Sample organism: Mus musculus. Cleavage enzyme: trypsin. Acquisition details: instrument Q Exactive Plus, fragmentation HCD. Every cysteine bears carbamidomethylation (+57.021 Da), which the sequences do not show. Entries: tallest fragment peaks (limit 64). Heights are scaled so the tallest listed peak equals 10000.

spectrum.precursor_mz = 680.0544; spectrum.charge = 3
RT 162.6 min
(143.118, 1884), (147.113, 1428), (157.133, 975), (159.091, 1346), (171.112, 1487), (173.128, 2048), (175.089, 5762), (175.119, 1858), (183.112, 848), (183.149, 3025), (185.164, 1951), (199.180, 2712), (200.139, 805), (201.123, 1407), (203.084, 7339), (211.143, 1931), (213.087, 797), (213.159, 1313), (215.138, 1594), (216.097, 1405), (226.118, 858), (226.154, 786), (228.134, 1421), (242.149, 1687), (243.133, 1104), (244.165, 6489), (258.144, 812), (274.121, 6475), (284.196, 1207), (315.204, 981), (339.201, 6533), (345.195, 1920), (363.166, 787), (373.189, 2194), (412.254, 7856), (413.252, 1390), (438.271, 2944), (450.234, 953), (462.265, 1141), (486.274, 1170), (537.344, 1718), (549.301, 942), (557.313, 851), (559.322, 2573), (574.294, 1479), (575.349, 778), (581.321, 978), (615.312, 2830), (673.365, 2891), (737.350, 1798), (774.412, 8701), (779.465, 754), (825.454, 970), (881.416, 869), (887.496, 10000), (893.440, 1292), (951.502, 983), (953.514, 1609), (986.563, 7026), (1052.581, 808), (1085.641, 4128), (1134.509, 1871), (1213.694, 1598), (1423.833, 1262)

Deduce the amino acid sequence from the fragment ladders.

The 3+ precursor at m/z 680.0544 corresponds to a neutral mass of 2037.141 Da.

y series | from C-terminus | start H2O + H+ (19.018):
y1 147.113: +128.095 = K
y2 244.165: +97.052 = P
y3 315.204: +71.039 = A
y4 412.254: +97.050 = P
y5 559.322: +147.068 = F
y6 673.365: +114.043 = N
y7 774.412: +101.047 = T
y8 887.496: +113.084 = L/I
y9 986.563: +99.067 = V
y10 1085.641: +99.078 = V
y11 1213.694: +128.053 = Q
y13 1423.833: +210.139 = possibly L/I + P (order not shown)
Intact peptide (MH+) less the final y ion: 614.32 = an unresolved gap

b ladder, read from the N-terminal end, beginning with a proton (1.007):
b2 203.084: +202.077 = possibly A + M, or D + S, or T + T (order not shown)
b3 274.121: +71.037 = A
b4 373.189: +99.068 = V
b5 486.274: +113.085 = L/I
b6 615.312: +129.038 = E
b8 825.454: +210.142 = possibly L/I + P (order not shown)
b9 953.514: +128.060 = Q
b10 1052.581: +99.067 = V

Partial sequence: (202.077 Da)AVLE(210.142 Da)QVVLTNFPAPK. Leu and Ile weigh the same, so both are written L.

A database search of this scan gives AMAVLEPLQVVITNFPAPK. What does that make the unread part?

The gap of 202.077 is AM, calculated 202.078.
The gap of 210.142 is PL, calculated 210.137.
The whole peptide comes to 2037.133 Da, against 2037.141 measured.

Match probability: 99%
Labelled peaks:
887.496	y8
774.412	y7
412.254	y4
203.084	b2
986.563	y9
339.201	int PLQ
244.165	y2
274.121	b3
175.089	a2
1085.641	y10
183.149	int PL-CO
438.271	int PLQV
673.365	y6
615.312	b6
559.322	y5
373.189	b4
185.164	int VL-CO
211.143	int PL
345.195	a4
143.118	int AV-CO
242.149	int LQ
953.514	b9
1213.694	y11
215.138	int IT
171.112	int AV
147.113	y1
228.134	int QV
216.097	int TN
213.159	int VL
1423.833	y13
284.196	int AVL
486.274	b5
243.133	int LE
315.204	y3
825.454	b8
1052.581	b10
200.139	int QV-CO
363.166	int TNF
226.154	y2-H2O